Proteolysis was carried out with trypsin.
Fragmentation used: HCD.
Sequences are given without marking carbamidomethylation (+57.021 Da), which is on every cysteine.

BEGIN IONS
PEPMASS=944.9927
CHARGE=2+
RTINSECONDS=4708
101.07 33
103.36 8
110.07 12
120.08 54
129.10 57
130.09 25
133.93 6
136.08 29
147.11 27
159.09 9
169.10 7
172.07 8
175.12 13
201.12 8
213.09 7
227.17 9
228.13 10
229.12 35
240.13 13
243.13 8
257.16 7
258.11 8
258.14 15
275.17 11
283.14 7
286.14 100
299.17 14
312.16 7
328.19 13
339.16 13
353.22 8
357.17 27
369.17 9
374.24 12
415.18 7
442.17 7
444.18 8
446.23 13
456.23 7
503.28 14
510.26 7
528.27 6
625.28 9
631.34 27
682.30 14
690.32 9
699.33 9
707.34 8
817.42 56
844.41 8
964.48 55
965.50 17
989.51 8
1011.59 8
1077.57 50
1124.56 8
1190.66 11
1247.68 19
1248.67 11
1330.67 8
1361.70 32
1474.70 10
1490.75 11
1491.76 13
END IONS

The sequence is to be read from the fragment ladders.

The precursor has m/z 944.9927 and charge 2+, which gives a neutral mass of 1887.971 Da.

Take water plus a proton (19.018) as the start and read the y series from the C-terminus:
y1 147.11: +128.09 = K
y2 275.17: +128.06 = Q
y3 374.24: +99.07 = V
y4 503.28: +129.04 = E
y5 631.34: +128.06 = Q
y6 817.42: +186.08 = W
y7 964.48: +147.06 = F
y8 1077.57: +113.09 = L/I
y9 1190.66: +113.09 = L/I
y10 1247.68: +57.02 = G
y12 1490.75: +243.07 = tentatively D + Q, or E + N, order unknown
Mass difference, last y ion to MH+: 398.23 = a stretch of undetermined residues

The b series is read from the N-terminus and starts from a proton (1.007):
b(n) 286.14: +285.13 = tentatively E + R, or V + W, order unknown
b(n) 528.27: +242.13 = tentatively E + L/I, or K + N, order unknown
b(n) 699.33: +171.06 = tentatively G + N, order unknown

Across the two ladders, b 286.14 to the complement of y 1490.75: 113.10 = L/I
Across the two ladders, b 528.27 to the complement of y 1490.75: 129.03 = E
Across the two ladders, b 528.27 to the complement of y 1247.68: 114.04 = N

From these steps alone: [285.13]LENGLLFWQEVQK. L stands for leucine or isoleucine, which have the same mass.

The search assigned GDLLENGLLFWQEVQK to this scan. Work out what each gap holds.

285.13 = GDL (calculated 285.132)
Peptide mass: 1887.973 Da (calculated).

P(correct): 99%
Fragment assignments: {"imm Q": 101.07, "imm F": 120.08, "y1-H2O": 129.10, "y1-NH3": 130.09, "y1": 147.11, "imm W": 159.09, "NG internal": 172.07, "DL-CO internal": 201.12, "LL internal": 227.17, "VQ internal": 228.13, "DL internal": 229.12, "LE internal": 243.13, "y2-H2O": 257.16, "QE internal": 258.11, "a3": 258.14, "y2": 275.17, "b3": 286.14, "LEN-H2O internal": 339.16, "LEN internal": 357.17, "y3": 374.24, "WQE internal": 444.18, "y4": 503.28, "b5-H2O": 510.26, "b5": 528.27, "b6-NH3": 625.28, "y5": 631.34, "b7-NH3": 682.30, "b7": 699.33, "y6": 817.42, "y7": 964.48, "y8": 1077.57, "y9": 1190.66, "y10": 1247.68, "y12": 1490.75, "y12 isotope": 1491.76}